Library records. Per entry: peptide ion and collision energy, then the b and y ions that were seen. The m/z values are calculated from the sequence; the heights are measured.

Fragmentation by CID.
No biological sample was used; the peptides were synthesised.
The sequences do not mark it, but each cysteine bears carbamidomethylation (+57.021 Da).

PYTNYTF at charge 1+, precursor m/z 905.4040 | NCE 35
```text
261.123 = 3% = b2
362.171 = 18% = b3
430.197 = 3% = y3
476.214 = 23% = b4
544.240 = 4% = y4
639.277 = 100% = b5
645.288 = 12% = y5
740.325 = 57% = b6
808.351 = 3% = y6
```

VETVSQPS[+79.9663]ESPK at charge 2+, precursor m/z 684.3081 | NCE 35
```text
229.118 = 3% = b2
244.166 = 2% = y2
330.166 = 2% = b3
331.198 = 6% = y3
429.234 = 2% = b4
470.195 = 1% = y8^2
570.253 = 24% = y10^2
634.774 = 100% = y11^2
644.325 = 19% = b6
724.291 = 2% = y6
852.350 = 3% = y7
939.382 = 11% = y8
1037.419 = 1% = b9
1038.450 = 2% = y9
1124.451 = 1% = b10
1139.498 = 4% = y10
```

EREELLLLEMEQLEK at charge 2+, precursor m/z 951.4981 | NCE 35
```text
389.239 = 15% = y3
415.194 = 6% = b3
517.298 = 15% = y4
544.236 = 15% = b4
563.311 = 6% = b9^2
628.831 = 9% = b10^2
646.341 = 12% = y5
657.320 = 12% = b5
693.353 = 3% = b11^2
744.405 = 6% = y12^2
757.382 = 9% = b12^2
770.404 = 36% = b6
777.381 = 42% = y6
813.924 = 9% = b13^2
878.445 = 12% = b14^2
883.488 = 67% = b7
886.977 = 100% = y14^2
906.424 = 52% = y7
996.572 = 67% = b8
1019.508 = 42% = y8
1125.615 = 73% = b9
1132.592 = 33% = y9
1245.676 = 15% = y10
1256.656 = 27% = b10
1358.760 = 18% = y11
1385.698 = 45% = b11
1487.803 = 3% = y12
1513.757 = 27% = b12
1616.845 = 6% = y13
1626.841 = 27% = b13
1755.883 = 24% = b14
```

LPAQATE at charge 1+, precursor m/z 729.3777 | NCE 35
```text
249.108 = 4% = y2
282.181 = 5% = b3
320.145 = 2% = y3
410.240 = 56% = b4
448.204 = 20% = y4
481.277 = 100% = b5
519.241 = 11% = y5
582.325 = 34% = b6
616.294 = 50% = y6
```

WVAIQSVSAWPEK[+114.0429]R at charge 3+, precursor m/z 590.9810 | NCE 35
```text
286.155 = 11% = b2
322.180 = 8% = y4^2
357.192 = 3% = b3
415.219 = 4% = y5^2
417.257 = 2% = y2
450.738 = 2% = y6^2
470.276 = 2% = b4
494.254 = 5% = y7^2
543.788 = 2% = y8^2
546.299 = 2% = y3
598.335 = 1% = b5
643.352 = 33% = y4
651.333 = 4% = y10^2
685.367 = 2% = b6
707.875 = 10% = y11^2
743.394 = 100% = y12^2
784.435 = 1% = b7
792.928 = 8% = y13^2
829.432 = 8% = y5
900.469 = 1% = y6
942.504 = 3% = b9
987.501 = 3% = y7
```

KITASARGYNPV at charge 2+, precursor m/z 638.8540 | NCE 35
```text
215.139 = 39% = y2
242.186 = 7% = b2
286.674 = 3% = b6^2
329.182 = 11% = y3
343.234 = 6% = b3
353.188 = 2% = y6^2
364.724 = 2% = b7^2
388.706 = 2% = y7^2
393.235 = 3% = b8^2
414.271 = 9% = b4
432.222 = 1% = y8^2
467.741 = 3% = y9^2
474.767 = 4% = b9^2
501.303 = 5% = b5
518.265 = 7% = y10^2
531.788 = 42% = b10^2
549.267 = 5% = y5
572.340 = 17% = b6
574.807 = 6% = y11^2
580.315 = 66% = b11^2
705.368 = 9% = y6
728.441 = 12% = b7
776.405 = 16% = y7
785.463 = 5% = b8
863.437 = 27% = y8
934.474 = 32% = y9
948.526 = 21% = b9
1035.522 = 100% = y10
1062.569 = 63% = b10
1148.606 = 32% = y11
1159.622 = 2% = b11
```

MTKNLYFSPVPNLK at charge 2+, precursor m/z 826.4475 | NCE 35
```text
260.197 = 3% = y2
361.190 = 5% = b3
374.240 = 3% = y3
377.727 = 1% = y7^2
451.261 = 1% = y8^2
471.293 = 99% = y4
475.233 = 15% = b4
532.792 = 1% = y9^2
570.361 = 13% = y5
588.317 = 30% = b5
589.334 = 9% = y10^2
591.305 = 2% = b10^2
646.356 = 2% = y11^2
667.414 = 53% = y6
696.853 = 4% = b12^2
710.403 = 53% = y12^2
751.381 = 41% = b6
753.395 = 17% = b13^2
754.446 = 79% = y7
760.927 = 15% = y13^2
898.449 = 40% = b7
901.514 = 88% = y8
985.481 = 24% = b8
1064.578 = 100% = y9
1082.534 = 1% = b9
1177.662 = 30% = y10
1181.602 = 62% = b10
1278.655 = 2% = b11
1291.704 = 51% = y11
1392.698 = 4% = b12
1419.799 = 3% = y12
1505.782 = 6% = b13
```

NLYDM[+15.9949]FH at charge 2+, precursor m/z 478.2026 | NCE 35
```text
228.134 = 25% = b2
303.145 = 3% = y2
364.639 = 3% = y5^2
391.198 = 14% = b3
421.181 = 100% = y6^2
450.181 = 10% = y3
506.225 = 2% = b4
565.208 = 23% = y4
653.260 = 1% = b5
728.271 = 98% = y5
841.355 = 2% = y6
```

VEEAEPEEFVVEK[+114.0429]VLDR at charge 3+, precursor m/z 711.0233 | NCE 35
```text
229.118 = 7% = b2
290.146 = 3% = y2
358.161 = 4% = b3
403.230 = 3% = y3
429.198 = 3% = b4
486.777 = 2% = y7^2
502.298 = 4% = y4
558.241 = 7% = b5
674.367 = 3% = y10^2
744.436 = 3% = y5
784.336 = 1% = b7
787.415 = 79% = y12^2
815.386 = 1% = b13^2
851.936 = 21% = y13^2
864.920 = 2% = b14^2
873.479 = 4% = y6
887.455 = 32% = y14^2
913.379 = 2% = b8
921.462 = 1% = b15^2
951.976 = 100% = y15^2
972.547 = 4% = y7
978.975 = 1% = b16^2
1016.497 = 9% = y16^2
1060.447 = 1% = b9
1071.616 = 1% = y8
1159.515 = 2% = b10
```

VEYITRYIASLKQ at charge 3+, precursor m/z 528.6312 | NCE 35
```text
229.118 = 12% = b2
330.208 = 1% = y6^2
381.711 = 4% = b6^2
388.255 = 2% = y3
392.182 = 4% = b3
411.740 = 2% = y7^2
463.243 = 6% = b7^2
475.287 = 8% = y4
489.790 = 3% = y8^2
505.266 = 7% = b4
519.785 = 7% = b8^2
540.314 = 8% = y9^2
546.325 = 18% = y5
555.303 = 4% = b9^2
596.856 = 14% = y10^2
598.819 = 2% = b10^2
606.313 = 1% = b5
655.361 = 1% = b11^2
659.409 = 3% = y6
678.388 = 100% = y11^2
719.409 = 7% = b12^2
742.909 = 10% = y12^2
762.414 = 3% = b6
822.472 = 3% = y7
925.478 = 6% = b7
```

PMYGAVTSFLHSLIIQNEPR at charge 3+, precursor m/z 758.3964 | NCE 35
```text
229.101 = 3% = b2
272.172 = 6% = y2
392.164 = 4% = b3
401.214 = 2% = y3
435.246 = 2% = y7^2
449.185 = 2% = b4
515.257 = 6% = y4
520.222 = 7% = b5
535.304 = 2% = y9^2
602.795 = 5% = b11^2
603.833 = 7% = y10^2
619.291 = 8% = b6
643.316 = 12% = y5
646.311 = 12% = b12^2
660.375 = 3% = y11^2
702.853 = 25% = b13^2
720.339 = 5% = b7
733.909 = 8% = y12^2
777.425 = 5% = y13^2
807.371 = 3% = b8
815.937 = 7% = b15^2
827.949 = 10% = y14^2
869.484 = 15% = y7
877.483 = 16% = y15^2
879.966 = 5% = b16^2
913.002 = 10% = y16^2
941.513 = 31% = y17^2
954.439 = 3% = b9
982.568 = 7% = y8
1001.509 = 10% = b18^2
1023.044 = 100% = y18^2
1050.035 = 2% = b19^2
1067.523 = 3% = b10
1069.600 = 9% = y9
1088.565 = 13% = y19^2
1204.582 = 1% = b11
1206.659 = 3% = y10
```

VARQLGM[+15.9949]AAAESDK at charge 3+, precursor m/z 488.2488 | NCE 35
```text
147.113 = 1% = y1
171.113 = 3% = b2
175.090 = 3% = y3^2
228.140 = 4% = b4^2
262.140 = 3% = y2
275.129 = 2% = y5^2
284.682 = 1% = b5^2
310.648 = 4% = y6^2
313.193 = 5% = b6^2
327.214 = 6% = b3
346.167 = 11% = y7^2
349.172 = 10% = y3
386.710 = 41% = b7^2
419.684 = 29% = y8^2
422.229 = 61% = b8^2
448.195 = 24% = y9^2
455.272 = 10% = b4
457.747 = 64% = b9^2
478.214 = 20% = y4
493.266 = 3% = b10^2
504.737 = 3% = y10^2
549.251 = 100% = y5
557.787 = 9% = b11^2
568.357 = 15% = b5
601.303 = 4% = b12^2
620.289 = 59% = y6
625.378 = 27% = b6
646.817 = 37% = y12^2
658.817 = 9% = b13^2
682.335 = 34% = y13^2
691.326 = 57% = y7
772.413 = 6% = b7
838.361 = 7% = y8
843.451 = 3% = b8
895.383 = 5% = y9
```

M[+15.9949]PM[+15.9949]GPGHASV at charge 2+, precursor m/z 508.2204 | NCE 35
```text
205.118 = 12% = y2
245.095 = 18% = b2
276.155 = 7% = y3
284.148 = 1% = y6^2
312.659 = 2% = y7^2
370.646 = 42% = b7^2
386.176 = 36% = y8^2
392.131 = 20% = b3
406.165 = 86% = b8^2
413.214 = 7% = y4
434.703 = 13% = y9^2
449.681 = 100% = b9^2
470.236 = 3% = y5
567.289 = 16% = y6
603.227 = 3% = b6
624.310 = 35% = y7
740.285 = 18% = b7
771.345 = 33% = y8
811.323 = 12% = b8
868.398 = 7% = y9
898.355 = 2% = b9
```